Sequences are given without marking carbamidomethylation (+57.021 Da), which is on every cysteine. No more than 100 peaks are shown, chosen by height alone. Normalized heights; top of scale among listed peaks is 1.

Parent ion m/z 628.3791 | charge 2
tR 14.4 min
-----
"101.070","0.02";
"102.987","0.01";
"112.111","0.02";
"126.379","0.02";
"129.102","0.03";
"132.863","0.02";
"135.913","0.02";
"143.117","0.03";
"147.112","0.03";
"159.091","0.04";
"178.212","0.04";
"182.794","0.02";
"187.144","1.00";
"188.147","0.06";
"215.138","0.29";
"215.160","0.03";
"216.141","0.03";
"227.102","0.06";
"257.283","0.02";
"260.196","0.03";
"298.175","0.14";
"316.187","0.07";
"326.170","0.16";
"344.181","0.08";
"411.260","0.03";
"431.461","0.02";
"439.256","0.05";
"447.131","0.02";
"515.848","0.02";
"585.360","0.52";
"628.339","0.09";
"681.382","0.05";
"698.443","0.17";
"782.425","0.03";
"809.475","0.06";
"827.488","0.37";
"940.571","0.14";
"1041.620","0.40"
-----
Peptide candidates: {"TITIEIPEVLK": "99%"}
Mods: none; Chemical formula: C58H102N12O18; Cleavages seen: 7 of 10; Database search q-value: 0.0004
Labelled peaks: 187.144 = a2, 585.360 = y5, 1041.620 = y9, 827.488 = y7, 215.138 = b2, 698.443 = y6, 326.170 = internal PEV, 298.175 = b3-H2O, 940.571 = y8, 344.181 = internal TIE, 316.187 = b3, 188.147 = a2 M+1, 227.102 = internal PE, 809.475 = y7-H2O, 439.256 = internal IPEV, 411.260 = b4-H2O, 147.112 = y1, 216.141 = b2 M+1, 129.102 = y1-H2O, 260.196 = y2

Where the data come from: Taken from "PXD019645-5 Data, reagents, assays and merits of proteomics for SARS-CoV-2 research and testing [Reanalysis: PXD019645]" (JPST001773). enzyme=trypsin. MS/MS acquired on Orbitrap Fusion Lumos.